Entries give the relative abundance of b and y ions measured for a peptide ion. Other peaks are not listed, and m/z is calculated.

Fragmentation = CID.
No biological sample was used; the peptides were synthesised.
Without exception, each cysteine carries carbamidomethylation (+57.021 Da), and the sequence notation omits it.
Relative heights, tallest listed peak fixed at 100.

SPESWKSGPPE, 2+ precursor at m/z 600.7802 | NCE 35
185.092(24) "b2"
245.113(35) "y2"
314.135(34) "b3"
342.166(90) "y3"
358.174(2) "b6²⁺"
399.187(21) "y4"
401.167(41) "b4"
430.201(4) "b8²⁺"
444.217(2) "y8²⁺"
478.727(8) "b9²⁺"
486.219(46) "y5"
508.738(14) "y9²⁺"
527.254(22) "b10²⁺"
557.264(60) "y10²⁺"
587.246(22) "b5"
614.314(99) "y6"
715.341(27) "b6"
800.394(93) "y7"
802.373(11) "b7"
859.394(41) "b8"
887.426(100) "y8"
956.447(30) "b9"
1016.468(32) "y9"
1053.500(3) "b10"

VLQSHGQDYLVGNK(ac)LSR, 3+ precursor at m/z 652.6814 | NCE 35
262.151(17) "y2"
330.195(3) "y5²⁺"
341.218(2) "b3"
358.706(6) "y6²⁺"
375.235(18) "y3"
408.240(28) "y7²⁺"
433.212(1) "b8²⁺"
464.782(4) "y8²⁺"
514.743(24) "b9²⁺"
545.341(6) "y4"
546.314(3) "y9²⁺"
565.309(5) "b5"
571.285(85) "b10²⁺"
603.828(3) "y10²⁺"
620.820(75) "b11²⁺"
659.383(16) "y5"
696.367(1) "y12²⁺"
706.352(4) "b13²⁺"
716.405(100) "y6"
750.389(2) "b7"
764.897(1) "y13²⁺"
791.405(35) "b14²⁺"
808.413(2) "y14²⁺"
815.473(43) "y7"
847.947(69) "b15²⁺"
865.416(4) "b8"
872.442(9) "y15²⁺"
891.463(25) "b16²⁺"
928.557(7) "y8"
928.984(4) "y16²⁺"
1028.480(11) "b9"
1141.564(24) "b10"
1240.632(6) "b11"
1297.654(2) "b12"

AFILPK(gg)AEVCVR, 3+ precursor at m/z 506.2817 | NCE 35
219.113(20) "b2"
267.147(1) "y4²⁺"
332.197(22) "b3"
367.187(2) "y6²⁺"
392.739(1) "b6²⁺"
428.258(2) "b7²⁺"
434.218(6) "y3"
445.281(17) "b4"
488.256(3) "y7²⁺"
492.779(3) "b8²⁺"
533.286(6) "y4"
536.782(83) "y8²⁺"
542.334(2) "b5"
593.324(46) "y9²⁺"
622.329(1) "b10²⁺"
649.866(100) "y10²⁺"
662.329(3) "y5"
671.863(1) "b11²⁺"
723.400(2) "y11²⁺"
733.366(2) "y6"

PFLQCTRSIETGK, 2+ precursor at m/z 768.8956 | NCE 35
245.128(19) "b2"
305.182(50) "y3"
358.213(12) "b3"
395.725(12) "y7²⁺"
434.225(21) "y4"
452.229(3) "b7²⁺"
486.271(16) "b4"
495.745(5) "b8²⁺"
526.264(5) "y9²⁺"
547.309(7) "y5"
552.287(9) "b9²⁺"
590.293(10) "y10²⁺"
616.808(17) "b10²⁺"
634.341(21) "y6"
646.302(9) "b5"
646.835(76) "y11²⁺"
667.332(22) "b11²⁺"
695.843(14) "b12²⁺"
720.369(45) "y12²⁺"
747.349(40) "b6"
790.442(14) "y7"
891.489(21) "y8"
903.451(17) "b7"
990.483(12) "b8"
1051.520(40) "y9"
1103.567(52) "b9"
1179.579(31) "y10"
1232.609(100) "b10"
1292.663(21) "y11"
1333.657(21) "b11"
1390.678(16) "b12"

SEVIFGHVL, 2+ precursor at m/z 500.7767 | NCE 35
213.129(2) "y4²⁺"
217.082(57) "b2"
231.170(2) "y2"
316.150(64) "b3"
343.205(1) "y6²⁺"
368.229(6) "y3"
392.739(12) "y7²⁺"
425.251(52) "y4"
429.234(54) "b4"
435.229(13) "b8²⁺"
457.261(2) "y8²⁺"
572.319(100) "y5"
576.303(25) "b5"
633.324(3) "b6"
685.403(84) "y6"
770.383(6) "b7"
784.472(75) "y7"
869.452(16) "b8"

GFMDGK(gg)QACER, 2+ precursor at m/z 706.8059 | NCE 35
205.097(2) "b2"
304.162(14) "y2"
332.148(1) "y5²⁺"
336.138(4) "b3"
439.695(1) "b7²⁺"
451.165(13) "b4"
453.217(4) "y6²⁺"
464.192(50) "y3"
481.727(23) "y7²⁺"
508.186(4) "b5"
535.229(74) "y4"
539.241(39) "y8²⁺"
555.229(1) "b9²⁺"
604.761(100) "y9²⁺"
619.750(4) "b10²⁺"
663.288(89) "y5"
678.295(29) "y10²⁺"
750.324(35) "b6"
878.383(24) "b7"
905.426(18) "y6"
949.420(26) "b8"
962.447(74) "y7"
1077.474(46) "y8"
1109.450(11) "b9"
1208.515(7) "y9"
1238.493(16) "b10"

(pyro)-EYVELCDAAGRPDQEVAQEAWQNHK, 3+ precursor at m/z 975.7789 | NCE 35
284.172(1) "y2"
356.680(2) "y5²⁺"
374.171(19) "b3"
392.198(2) "y6²⁺"
398.215(6) "y3"
456.720(3) "y7²⁺"
503.214(31) "b4"
520.749(4) "y8²⁺"
526.273(7) "y4"
556.268(10) "y9²⁺"
605.802(10) "y10²⁺"
616.298(21) "b5"
670.323(2) "y11²⁺"
672.306(1) "b12²⁺"
712.353(30) "y5"
734.352(14) "y12²⁺"
776.328(7) "b6"
783.390(36) "y6"
840.392(36) "y14²⁺"
858.370(17) "b15²⁺"
891.355(10) "b7"
907.904(2) "b16²⁺"
912.432(35) "y7"
918.443(16) "y15²⁺"
943.423(9) "b17²⁺"
946.954(69) "y16²⁺"
962.392(6) "b8"
982.472(6) "y17²⁺"
1007.452(2) "b18²⁺"
1017.991(74) "y18²⁺"
1033.430(6) "b9"
1040.491(17) "y8"
1071.974(9) "b19²⁺"
1075.504(59) "y19²⁺"
1090.451(3) "b10"
1107.492(1) "b20²⁺"
1111.528(48) "y9"
1155.519(100) "y20²⁺"
1200.532(7) "b21²⁺"
1210.596(14) "y10"
1212.062(32) "y21²⁺"
1246.552(64) "b11"
1264.561(1) "b22²⁺"
1276.583(23) "y22²⁺"
1321.582(3) "b23²⁺"
1326.117(2) "y23²⁺"
1339.639(3) "y11"
1343.605(2) "b12"
1390.112(9) "b24²⁺"
1458.632(15) "b13"
1467.698(6) "y12"
1586.690(3) "b14"
1679.777(4) "y14"
1715.733(9) "b15"
1814.801(8) "b16"
1885.839(5) "b17"

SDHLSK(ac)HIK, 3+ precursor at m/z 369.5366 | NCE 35
130.602(2) "y2²⁺"
147.113(8) "y1"
199.132(8) "y3²⁺"
203.066(13) "b2"
227.108(6) "b4²⁺"
260.197(13) "y2"
284.184(3) "y4²⁺"
327.700(9) "y5²⁺"
340.125(19) "b3"
355.677(2) "b6²⁺"
384.242(18) "y6²⁺"
397.256(8) "y3"
424.206(21) "b7²⁺"
453.209(100) "b4"
480.749(16) "b8²⁺"
510.285(28) "y8²⁺"
540.241(2) "b5"
567.361(3) "y4"
654.393(8) "y5"
710.347(3) "b6"
767.477(3) "y6"
847.406(2) "b7"

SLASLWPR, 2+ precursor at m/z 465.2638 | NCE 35
175.119(2) "y1"
201.123(30) "b2"
272.160(40) "b3"
359.193(9) "b4"
365.206(9) "y6²⁺"
421.748(2) "y7²⁺"
458.251(66) "y3"
472.277(5) "b5"
571.335(17) "y4"
658.356(49) "b6"
729.404(100) "y6"
755.409(2) "b7"

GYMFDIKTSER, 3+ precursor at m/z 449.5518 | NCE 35
221.092(9) "b2"
352.133(3) "b3"
367.214(11) "y6²⁺"
424.727(1) "y7²⁺"
492.241(2) "y4"
498.261(26) "y8²⁺"
563.782(100) "y9²⁺"
614.228(2) "b5"

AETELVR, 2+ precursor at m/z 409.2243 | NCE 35
175.119(7) "y1"
201.087(41) "b2"
274.187(7) "y2"
302.135(7) "b3"
309.184(11) "y5²⁺"
387.271(11) "y3"
516.314(11) "y4"
617.362(100) "y5"
643.330(7) "b6"

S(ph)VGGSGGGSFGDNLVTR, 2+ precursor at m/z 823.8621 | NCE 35
267.074(1) "b2"
276.167(24) "y2"
324.096(4) "b3"
375.235(20) "y3"
381.117(3) "b4"
468.149(3) "b5"
488.319(13) "y4"
525.170(1) "b6"
533.270(1) "y10²⁺"
561.781(1) "y11²⁺"
582.192(1) "b7"
590.291(5) "y12²⁺"
602.362(27) "y5"
633.807(12) "y13²⁺"
639.213(2) "b8"
662.318(45) "y14²⁺"
690.829(100) "y15²⁺"
717.389(19) "y6"
726.245(4) "b9"
740.363(8) "y16²⁺"
873.314(2) "b10"
921.479(45) "y8"
930.335(1) "b11"
1008.511(41) "y9"
1045.362(8) "b12"
1065.532(43) "y10"
1122.554(47) "y11"
1159.405(3) "b13"
1179.575(41) "y12"
1266.607(11) "y13"
1272.489(4) "b14"
1323.629(9) "y14"
1371.558(8) "b15"
1380.650(3) "y15"
1472.605(2) "b16"